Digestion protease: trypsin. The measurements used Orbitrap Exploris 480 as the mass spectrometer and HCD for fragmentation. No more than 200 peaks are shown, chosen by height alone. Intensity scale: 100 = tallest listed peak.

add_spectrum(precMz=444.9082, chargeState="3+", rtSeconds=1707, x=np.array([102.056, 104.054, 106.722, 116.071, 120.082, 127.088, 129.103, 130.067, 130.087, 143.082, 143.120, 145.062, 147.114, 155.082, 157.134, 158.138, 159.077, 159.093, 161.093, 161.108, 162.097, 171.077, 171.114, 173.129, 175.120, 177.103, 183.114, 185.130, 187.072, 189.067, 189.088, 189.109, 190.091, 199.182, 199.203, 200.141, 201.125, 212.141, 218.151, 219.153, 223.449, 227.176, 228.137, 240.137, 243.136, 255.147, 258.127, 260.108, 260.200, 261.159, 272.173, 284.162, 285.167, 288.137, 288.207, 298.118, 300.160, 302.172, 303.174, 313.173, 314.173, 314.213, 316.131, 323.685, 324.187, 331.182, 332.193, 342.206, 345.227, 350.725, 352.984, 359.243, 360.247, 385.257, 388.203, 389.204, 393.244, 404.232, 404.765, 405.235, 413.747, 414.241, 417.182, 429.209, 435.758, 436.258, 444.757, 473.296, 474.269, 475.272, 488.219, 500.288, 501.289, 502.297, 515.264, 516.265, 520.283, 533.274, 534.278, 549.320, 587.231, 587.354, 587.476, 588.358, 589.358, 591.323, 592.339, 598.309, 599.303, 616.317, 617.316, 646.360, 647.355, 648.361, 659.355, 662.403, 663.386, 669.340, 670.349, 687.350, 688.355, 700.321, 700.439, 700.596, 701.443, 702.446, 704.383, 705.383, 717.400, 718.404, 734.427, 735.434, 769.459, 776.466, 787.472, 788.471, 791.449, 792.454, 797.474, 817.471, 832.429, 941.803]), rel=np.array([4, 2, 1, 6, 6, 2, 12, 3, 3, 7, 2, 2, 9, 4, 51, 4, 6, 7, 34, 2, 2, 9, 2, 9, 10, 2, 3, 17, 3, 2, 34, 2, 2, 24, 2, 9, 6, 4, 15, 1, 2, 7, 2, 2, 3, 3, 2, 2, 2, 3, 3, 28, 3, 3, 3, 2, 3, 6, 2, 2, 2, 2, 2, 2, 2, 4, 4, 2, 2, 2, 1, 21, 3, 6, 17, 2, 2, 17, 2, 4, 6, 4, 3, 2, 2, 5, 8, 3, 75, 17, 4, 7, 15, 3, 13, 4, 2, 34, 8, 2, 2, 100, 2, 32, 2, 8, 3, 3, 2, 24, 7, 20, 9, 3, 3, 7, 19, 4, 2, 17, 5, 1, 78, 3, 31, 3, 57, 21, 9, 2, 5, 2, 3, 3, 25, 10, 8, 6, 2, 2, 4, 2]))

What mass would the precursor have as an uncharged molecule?
Multiplying (m/z − 1.00728) by 3 gives a neutral mass of 1331.703 Da.

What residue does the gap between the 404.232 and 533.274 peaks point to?
The gap amounts to 129.042; the matching residue is glutamate (E) at residue mass 129.043.

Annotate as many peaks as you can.
147.114 y1, 218.151 y2, 404.232 y3, 533.274 y4, 646.360 y5, 323.685 y5++, 717.400 y6, 832.429 y7, 200.141 b2, 331.182 b3, 388.203 b4, 501.289 b5, 616.317 b6, 687.350 b7, 129.103 y1-H2O, 130.087 y1-NH3, 201.125 y2-NH3, 515.264 y4-H2O, 183.114 b2-NH3, 313.173 b3-H2O, 598.309 b6-H2O, 669.340 b7-H2O, 473.296 a5, 659.355 a7, 260.108 internal AMG, 300.160 internal LDA, 314.173 internal ALE, 417.182 internal MGLD, 102.056 imm E, 104.054 imm M, 159.093 imm W, 219.153 y2 13C, 324.187 y5++ 13C, 389.204 b4 13C, 405.235 y3 13C, 502.297 b5 13C, 516.265 y4-H2O 13C, 534.278 y4 13C, 617.316 b6 13C, 670.349 b7-H2O 13C, 688.355 b7 13C, 718.404 y6 13C

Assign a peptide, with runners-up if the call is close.
KAMGLDALEWAK
P(correct): 0.99

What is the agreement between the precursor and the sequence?
Expected m/z 444.9042; deviation +9.0 ppm.

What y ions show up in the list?
y1, y2, y3, y4, y5, y6 and y7.